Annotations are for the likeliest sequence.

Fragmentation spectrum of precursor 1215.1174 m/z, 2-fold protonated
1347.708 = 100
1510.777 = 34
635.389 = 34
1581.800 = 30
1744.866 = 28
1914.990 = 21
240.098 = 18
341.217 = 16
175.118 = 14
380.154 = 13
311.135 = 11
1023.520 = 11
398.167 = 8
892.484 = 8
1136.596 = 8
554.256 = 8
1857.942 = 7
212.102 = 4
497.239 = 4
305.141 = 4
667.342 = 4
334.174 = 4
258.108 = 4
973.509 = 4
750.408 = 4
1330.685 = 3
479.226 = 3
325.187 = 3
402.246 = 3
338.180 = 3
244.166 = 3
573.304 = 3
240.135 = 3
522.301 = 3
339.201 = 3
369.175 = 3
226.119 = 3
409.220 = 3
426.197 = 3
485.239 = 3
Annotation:
y1 +R 175.12
y2 +Y 338.18
y3 +A 409.22
y4 +L 522.30
y5 +I 635.39
y6 +D 750.41
y8 +AA 892.48
y9 +M 1023.52
y10 +L 1136.60
y12 +PN 1347.71
y13 +Y 1510.78
y14 +A 1581.80
y15 +Y 1744.87
y16 +L 1857.94
y17 +G 1914.99
b2 +EQ 258.11
y12-NH3 1330.69
b2-H2O 240.10
b3-H2O 311.14
b4-H2O 398.17
b5-H2O 497.24
b6-H2O 554.26
b7-H2O 667.34
internal-PN 212.10
internal-PNL 325.19
internal-GLY 334.17
Matches: {"EQASVGLYAYPNLMAADILAYR": "99%"}
Mods: none | Molecular formula: C110H169N27O33S | Theoretical neutral mass: 2428.2097 Da | Intensity explained: 85% | Backbone bonds with an ion: 16 of 21 | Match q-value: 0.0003 | Residues the ladder does not order: E1-Q2, A3-V5, P11-N12

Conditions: Material from Hyphomicrobium sp. MC8b was analysed. Conditions of this sample: strain: MC8b; material: cells; medium: mineral minimal medium; time: exponential phase; genome: PRJEB40967. Protein digestion was performed with trypsin. Spectra were acquired on Q Exactive HF.